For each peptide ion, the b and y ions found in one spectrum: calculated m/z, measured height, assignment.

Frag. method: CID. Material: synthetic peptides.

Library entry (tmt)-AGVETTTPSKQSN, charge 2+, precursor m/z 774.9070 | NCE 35
-----
301.2073 ... 3 (b1)
330.6692 ... 3 (y6²⁺)
348.1514 ... 4 (y3)
358.2288 ... 2 (b2)
457.2972 ... 6 (b3)
476.2463 ... 5 (y4)
546.7620 ... 1 (y10²⁺)
563.2784 ... 3 (y5)
586.3398 ... 16 (b4)
601.3349 ... 4 (b10²⁺)
624.8069 ... 9 (y12²⁺)
660.3311 ... 59 (y6)
665.3642 ... 62 (b11²⁺)
687.3875 ... 24 (b5)
708.8802 ... 45 (b12²⁺)
788.4351 ... 17 (b6)
862.4265 ... 5 (y8)
889.4828 ... 100 (b7)
963.4742 ... 6 (y9)
986.5356 ... 1 (b8)
1073.5676 ... 14 (b9)
1092.5167 ... 3 (y10)
1201.6626 ... 23 (b10)
1248.6067 ... 2 (y12)
1329.7212 ... 1 (b11)
-----

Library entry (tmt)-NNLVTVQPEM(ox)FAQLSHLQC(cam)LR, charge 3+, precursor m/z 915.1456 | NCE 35
-----
344.2131 ... 5 (b1)
413.7213 ... 11 (y6²⁺)
448.2337 ... 11 (y3)
457.2373 ... 11 (y7²⁺)
458.2561 ... 11 (b2)
513.7793 ... 5 (y8²⁺)
571.3401 ... 16 (b3)
576.2922 ... 26 (y4)
577.8086 ... 11 (y9²⁺)
613.3271 ... 11 (y10²⁺)
670.4086 ... 32 (b4)
686.8613 ... 11 (y11²⁺)
689.3763 ... 32 (y5)
760.3790 ... 16 (y12²⁺)
771.4562 ... 26 (b5)
824.9003 ... 5 (y13²⁺)
826.4352 ... 47 (y6)
870.5247 ... 37 (b6)
873.4267 ... 53 (y14²⁺)
937.4560 ... 5 (y15²⁺)
986.9902 ... 11 (y16²⁺)
998.5832 ... 100 (b7)
1026.5513 ... 26 (y8)
1028.0302 ... 5 (b16²⁺)
1037.5140 ... 11 (y17²⁺)
1084.5723 ... 11 (b17²⁺)
1087.0482 ... 11 (y18²⁺)
1143.5903 ... 5 (y19²⁺)
1148.6014 ... 21 (b18²⁺)
1154.6099 ... 16 (y9)
1225.6470 ... 21 (y10)
1228.6168 ... 5 (b19²⁺)
1285.1588 ... 21 (b20²⁺)
1372.7155 ... 11 (y11)
-----

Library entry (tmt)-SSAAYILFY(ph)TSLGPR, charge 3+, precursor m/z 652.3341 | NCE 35
-----
221.6423 ... 1 (y4²⁺)
265.1583 ... 3 (y5²⁺)
272.1717 ... 12 (y2)
317.2022 ... 2 (b1)
329.1932 ... 100 (y3)
404.2343 ... 2 (b2)
437.1969 ... 4 (y7²⁺)
442.2773 ... 9 (y4)
475.2714 ... 7 (b3)
510.7311 ... 26 (y8²⁺)
529.3093 ... 12 (y5)
546.3085 ... 13 (b4)
567.2732 ... 32 (y9²⁺)
623.8152 ... 27 (y10²⁺)
630.3569 ... 81 (y6)
709.3718 ... 12 (b5)
740.8654 ... 17 (y12²⁺)
776.3840 ... 4 (y13²⁺)
819.9000 ... 3 (y14²⁺)
822.4559 ... 26 (b6)
873.3866 ... 17 (y7)
935.5400 ... 16 (b7)
1020.4550 ... 14 (y8)
1082.6084 ... 4 (b8)
1133.5391 ... 3 (y9)
1325.6381 ... 1 (b9)
-----

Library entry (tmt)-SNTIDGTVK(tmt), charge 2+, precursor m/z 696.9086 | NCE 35
-----
317.2022 ... 1 (b1)
376.2757 ... 8 (y1)
431.2452 ... 2 (b2)
475.3441 ... 2 (y2)
532.2928 ... 4 (b3)
538.8111 ... 1 (y8²⁺)
576.3918 ... 1 (y3)
633.4133 ... 100 (y4)
645.3769 ... 4 (b4)
748.4402 ... 6 (y5)
760.4039 ... 27 (b5)
817.4253 ... 1 (b6)
861.5243 ... 3 (y6)
918.4730 ... 2 (b7)
962.5720 ... 2 (y7)
1017.5414 ... 3 (b8)
1076.6149 ... 1 (y8)
-----

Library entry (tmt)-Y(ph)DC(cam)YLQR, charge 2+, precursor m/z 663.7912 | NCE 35
-----
303.1775 ... 10 (y2)
416.2616 ... 14 (y3)
473.1999 ... 5 (b1)
579.3250 ... 9 (y4)
588.2268 ... 100 (b2)
739.3556 ... 97 (y5)
748.2574 ... 9 (b3)
854.3825 ... 5 (y6)
911.3208 ... 33 (b4)
1024.4049 ... 33 (b5)
1152.4634 ... 31 (b6)
-----

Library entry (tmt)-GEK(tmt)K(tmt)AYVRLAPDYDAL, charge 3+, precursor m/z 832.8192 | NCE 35
-----
596.2562 ... 37 (y5)
601.3972 ... 12 (b5²⁺)
682.9289 ... 25 (b6²⁺)
693.3090 ... 25 (y6)
732.4631 ... 62 (b7²⁺)
764.3461 ... 12 (y7)
773.4922 ... 12 (b3)
810.5137 ... 25 (b8²⁺)
867.0557 ... 12 (b9²⁺)
902.5742 ... 100 (b10²⁺)
1008.6141 ... 87 (b12²⁺)
1033.5312 ... 25 (y9)
1041.1116 ... 25 (y14²⁺)
1090.1458 ... 37 (b13²⁺)
1105.6329 ... 12 (y15²⁺)
1147.6592 ... 75 (b14²⁺)
1183.1777 ... 37 (b15²⁺)
-----

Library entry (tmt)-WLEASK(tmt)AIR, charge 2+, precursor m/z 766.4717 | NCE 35
-----
288.2030 ... 3 (y2)
359.2401 ... 20 (y3)
416.2495 ... 64 (b1)
437.7872 ... 14 (y6²⁺)
502.3085 ... 5 (y7²⁺)
529.3336 ... 35 (b2)
558.8505 ... 14 (y8²⁺)
587.3552 ... 24 (b6²⁺)
622.8738 ... 51 (b7²⁺)
658.3762 ... 82 (b3)
679.4158 ... 76 (b8²⁺)
716.4980 ... 19 (y4)
729.4133 ... 30 (b4)
803.5300 ... 22 (y5)
816.4453 ... 7 (b5)
874.5671 ... 100 (y6)
1003.6097 ... 62 (y7)
1116.6938 ... 82 (y8)
1173.7032 ... 11 (b6)
1244.7404 ... 18 (b7)
1357.8243 ... 46 (b8)
-----

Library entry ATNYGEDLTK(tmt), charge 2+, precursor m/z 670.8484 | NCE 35
-----
287.1350 ... 6 (b3)
376.2757 ... 100 (y1)
417.7422 ... 1 (y5²⁺)
446.2529 ... 3 (y6²⁺)
450.1983 ... 13 (b4)
477.3234 ... 83 (y2)
507.2198 ... 10 (b5)
527.7845 ... 8 (y7²⁺)
584.8060 ... 31 (y8²⁺)
590.4075 ... 28 (y3)
635.3298 ... 17 (y9²⁺)
636.2624 ... 21 (b6)
705.4344 ... 37 (y4)
751.2893 ... 10 (b7)
834.4770 ... 13 (y5)
864.3734 ... 21 (b8)
891.4985 ... 50 (y6)
965.4211 ... 33 (b9)
1054.5618 ... 10 (y7)
1168.6047 ... 5 (y8)
-----

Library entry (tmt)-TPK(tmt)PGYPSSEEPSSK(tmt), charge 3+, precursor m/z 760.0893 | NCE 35
-----
324.1999 ... 3 (y4²⁺)
331.2179 ... 16 (b1)
376.2757 ... 6 (y1)
393.2679 ... 14 (b3²⁺)
463.3078 ... 8 (y2)
470.3050 ... 10 (b5²⁺)
550.3398 ... 10 (y3)
551.8367 ... 73 (b6²⁺)
588.8009 ... 11 (y9²⁺)
600.3631 ... 3 (b7²⁺)
643.8791 ... 10 (b8²⁺)
647.3926 ... 100 (y4)
670.3326 ... 2 (y10²⁺)
687.3951 ... 12 (b9²⁺)
747.3697 ... 11 (y12²⁺)
751.9164 ... 14 (b10²⁺)
776.4351 ... 11 (y5)
785.5286 ... 10 (b3)
816.4377 ... 76 (b11²⁺)
864.9641 ... 6 (b12²⁺)
905.4777 ... 6 (y6)
908.4801 ... 3 (b13²⁺)
939.6028 ... 4 (b5)
951.9961 ... 4 (b14²⁺)
974.5250 ... 78 (y14²⁺)
992.5098 ... 11 (y7)
1079.5417 ... 4 (y8)
1102.6661 ... 11 (b6)
1176.5946 ... 34 (y9)
1339.6578 ... 1 (y10)
1493.7322 ... 13 (y12)
1631.8682 ... 2 (b11)
-----